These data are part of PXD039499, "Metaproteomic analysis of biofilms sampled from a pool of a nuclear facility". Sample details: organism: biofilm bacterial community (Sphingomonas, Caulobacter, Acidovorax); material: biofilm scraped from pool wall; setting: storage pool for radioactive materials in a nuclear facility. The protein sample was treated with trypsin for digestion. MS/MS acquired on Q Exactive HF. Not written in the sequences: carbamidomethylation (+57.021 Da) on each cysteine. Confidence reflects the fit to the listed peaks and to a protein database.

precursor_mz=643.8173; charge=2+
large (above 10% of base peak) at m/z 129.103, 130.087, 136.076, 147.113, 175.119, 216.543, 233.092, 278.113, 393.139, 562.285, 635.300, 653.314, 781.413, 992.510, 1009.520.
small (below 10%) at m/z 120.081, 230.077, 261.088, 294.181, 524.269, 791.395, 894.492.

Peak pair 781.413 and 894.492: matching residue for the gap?
Difference 113.079, in line with leucine or isoleucine (L/I) (residue mass 113.084).

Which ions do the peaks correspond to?
147.11,y1
294.18,y2
524.27,y4
653.31,y5
781.41,y6
894.49,y7
1009.52,y8
562.29,y9^2+
278.11,b2
393.14,b3
129.10,y1-18
130.09,y1-17
261.09,b2-17
635.30,parent-17^2+
230.08,internal ND
120.08,imm. F
136.08,imm. Y

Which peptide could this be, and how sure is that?
  YNDLKEETFK, high

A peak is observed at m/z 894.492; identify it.
m/z 894.492 represents y7, namely the last 7 residues (LKEETFK), charge 1+.

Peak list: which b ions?
b2 and b3.